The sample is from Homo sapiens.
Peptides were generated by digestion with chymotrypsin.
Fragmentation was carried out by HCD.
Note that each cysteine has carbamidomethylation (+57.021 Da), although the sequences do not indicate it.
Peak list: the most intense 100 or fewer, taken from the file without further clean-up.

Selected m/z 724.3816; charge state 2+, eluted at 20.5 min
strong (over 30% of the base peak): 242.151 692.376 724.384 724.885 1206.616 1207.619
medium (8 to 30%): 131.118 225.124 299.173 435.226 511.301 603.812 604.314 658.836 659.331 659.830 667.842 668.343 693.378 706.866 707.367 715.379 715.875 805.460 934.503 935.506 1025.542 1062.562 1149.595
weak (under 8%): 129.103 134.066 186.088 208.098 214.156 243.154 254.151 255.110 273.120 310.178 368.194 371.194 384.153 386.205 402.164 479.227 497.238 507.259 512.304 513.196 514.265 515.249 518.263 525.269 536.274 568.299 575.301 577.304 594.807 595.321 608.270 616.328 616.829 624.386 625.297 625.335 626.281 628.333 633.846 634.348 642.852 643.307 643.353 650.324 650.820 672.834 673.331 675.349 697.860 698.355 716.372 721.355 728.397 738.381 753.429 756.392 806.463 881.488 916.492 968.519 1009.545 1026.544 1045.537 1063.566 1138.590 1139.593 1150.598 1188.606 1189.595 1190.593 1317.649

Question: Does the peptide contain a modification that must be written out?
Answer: The answer is no.

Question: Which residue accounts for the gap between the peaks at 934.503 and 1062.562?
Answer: For a gap of 128.059, the match is glutamine (Q), with residue mass 128.059.

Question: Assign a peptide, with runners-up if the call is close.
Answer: LQGSQELPREKY, very strong

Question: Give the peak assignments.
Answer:
186.09	internal QG
214.16	a2
225.12	b2-NH3
242.15	b2
243.15	b2 M+1
255.11	internal QGS-H2O
273.12	internal QGS
299.17	b3
310.18	y2
368.19	b4-H2O
371.19	internal QEL
386.21	b4
402.16	internal GSQE
497.24	b5-NH3
511.30	internal PREK
512.30	internal PREK M+1
514.27	b5
575.30	y9++
594.81	y10-H2O++
595.32	y4
603.81	y10++
604.31	y10++ M+1
625.30	b6-H2O
625.34	b11-NH3++
626.28	b6-NH3
633.85	b11++
634.35	b11++ M+1
643.31	b6
658.84	y11-H2O++
659.33	y11-NH3++
659.83	y11-NH3++ M+1
667.84	y11++
668.34	y11++ M+1
675.35	y5-NH3
692.38	y5
693.38	y5 M+1
715.38	precursor-H2O++
715.88	precursor-NH3++
716.37	precursor-NH3++ M+1
724.38	precursor++
724.89	precursor++ M+1
728.40	a7
738.38	b7-H2O
756.39	b7
805.46	y6
806.46	y6 M+1
916.49	y7-H2O
934.50	y7
935.51	y7 M+1
1009.55	b9
1045.54	y8-NH3
1062.56	y8
1063.57	y8 M+1
1138.59	b10
1139.59	b10 M+1
1149.60	y9
1150.60	y9 M+1
1188.61	y10-H2O
1189.60	y10-NH3
1190.59	y10-NH3 M+1
1206.62	y10
1207.62	y10 M+1
1317.65	y11-NH3

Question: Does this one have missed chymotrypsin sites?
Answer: 1, located after L1.

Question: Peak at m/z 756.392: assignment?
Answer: Assignment for m/z 756.392: b7, i.e. the first 7 residues (LQGSQEL), charge 1+.

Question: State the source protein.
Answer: Immunoglobulin alpha-2 heavy chain (P0DOX2), residues 367 to 378 (not unique: other genes encoding it, 2).